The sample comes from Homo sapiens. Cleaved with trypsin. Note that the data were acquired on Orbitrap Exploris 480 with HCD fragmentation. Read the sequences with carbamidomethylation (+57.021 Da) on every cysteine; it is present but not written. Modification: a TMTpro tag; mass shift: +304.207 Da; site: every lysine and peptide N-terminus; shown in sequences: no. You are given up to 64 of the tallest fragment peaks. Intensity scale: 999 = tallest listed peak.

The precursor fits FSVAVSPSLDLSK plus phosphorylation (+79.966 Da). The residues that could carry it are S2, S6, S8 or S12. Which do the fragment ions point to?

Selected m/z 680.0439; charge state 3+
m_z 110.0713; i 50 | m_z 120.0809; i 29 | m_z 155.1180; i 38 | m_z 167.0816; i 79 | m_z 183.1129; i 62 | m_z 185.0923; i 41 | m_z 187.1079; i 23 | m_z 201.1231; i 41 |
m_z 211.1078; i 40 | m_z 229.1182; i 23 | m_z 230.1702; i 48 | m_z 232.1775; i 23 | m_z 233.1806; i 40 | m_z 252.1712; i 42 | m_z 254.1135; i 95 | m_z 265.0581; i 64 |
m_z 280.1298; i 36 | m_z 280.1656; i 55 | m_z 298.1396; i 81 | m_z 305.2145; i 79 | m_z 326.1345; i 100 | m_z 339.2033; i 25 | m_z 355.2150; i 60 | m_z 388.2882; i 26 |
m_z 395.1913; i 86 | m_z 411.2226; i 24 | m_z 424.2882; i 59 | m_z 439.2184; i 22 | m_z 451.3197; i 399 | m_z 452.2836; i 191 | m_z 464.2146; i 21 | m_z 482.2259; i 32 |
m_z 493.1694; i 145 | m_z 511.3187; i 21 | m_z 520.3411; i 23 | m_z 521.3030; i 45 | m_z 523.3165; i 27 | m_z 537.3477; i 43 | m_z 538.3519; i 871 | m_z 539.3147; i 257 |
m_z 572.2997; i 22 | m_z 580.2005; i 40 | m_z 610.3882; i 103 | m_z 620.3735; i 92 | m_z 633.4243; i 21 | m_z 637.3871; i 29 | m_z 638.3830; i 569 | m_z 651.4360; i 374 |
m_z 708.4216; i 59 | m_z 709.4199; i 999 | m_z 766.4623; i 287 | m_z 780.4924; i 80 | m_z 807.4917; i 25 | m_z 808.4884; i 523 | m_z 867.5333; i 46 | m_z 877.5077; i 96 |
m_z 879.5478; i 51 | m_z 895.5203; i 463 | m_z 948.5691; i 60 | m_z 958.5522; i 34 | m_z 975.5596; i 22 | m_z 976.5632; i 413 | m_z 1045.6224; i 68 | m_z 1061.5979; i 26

Placement on S8 fits y7++ at 572.2997 and b6 at 895.5203; placement on S6 does not. S8, not S12, is consistent with y2 at 538.3519, y3 at 651.4360 and y4 at 766.4623. The assignment to S8 agrees with b3 at 638.3830, b4 at 709.4199 and b5 at 808.4884, while the assignment to S2 does not. The position is S8, as in FSVAVSPS[Phospho]LDLSK.

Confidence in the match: 99%
Fragment annotation: 709.4199 (b4), 538.3519 (y2), 638.3830 (b3), 808.4884 (b5), 895.5203 (b6), 451.3197 (y1), 651.4360 (y3), 766.4623 (y4), 539.3147 (b2), 452.2836 (b1), 493.1694 (int PS[Phospho]LD), 610.3882 (a3), 877.5077 (b6-H2O), 620.3735 (b3-H2O), 780.4924 (a5), 167.0816 (int SP-H2O), 305.2145 (whole tag), 1045.6224 (y7-H3PO4), 265.0581 (int PS[Phospho]), 183.1129 (int LS-H2O), 948.5691 (y6-H3PO4), 424.2882 (a1), 879.5478 (y5), 521.3030 (b2-H2O), 185.0923 (int SP), 201.1231 (int LS), 120.0809 (imm(F)), 523.3165 (y7-H3PO4++), 1061.5979 (b8-H3PO4), 520.3411 (y2-H2O), 187.1079 (int SV), 229.1182 (int LD), 572.2997 (y7++), 633.4243 (y3-H2O), 511.3187 (a2)